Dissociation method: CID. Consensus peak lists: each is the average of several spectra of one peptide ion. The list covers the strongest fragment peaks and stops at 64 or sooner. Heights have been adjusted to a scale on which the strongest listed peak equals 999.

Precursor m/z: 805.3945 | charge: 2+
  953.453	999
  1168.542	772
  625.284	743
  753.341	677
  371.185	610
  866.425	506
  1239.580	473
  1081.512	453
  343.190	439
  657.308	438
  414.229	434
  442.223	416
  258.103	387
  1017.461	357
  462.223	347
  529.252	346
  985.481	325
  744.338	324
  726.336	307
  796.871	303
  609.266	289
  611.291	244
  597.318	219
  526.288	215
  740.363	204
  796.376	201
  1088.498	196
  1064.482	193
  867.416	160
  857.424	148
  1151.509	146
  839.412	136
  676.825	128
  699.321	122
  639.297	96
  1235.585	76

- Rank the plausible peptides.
  AADIASQSLQYSNNK 99%

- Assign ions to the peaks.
  y4	462.223
y5	625.284
y6	753.341
y7	866.425
y8	953.453
y9	1081.512
y10	1168.542
y11	1239.580
b3	258.103
b4	371.185
b5	442.223
b6	529.252
b7	657.308
b8	744.338
b9	857.424
b10	985.481
y9-NH3	1064.482
y10-NH3	1151.509
y11-H2O++	611.291
b7-H2O	639.297
b8-H2O	726.336
b9-H2O	839.412
a4	343.190
a5	414.229
prec-H2O++	796.376
prec-NH3++	796.871
y7 13C	867.416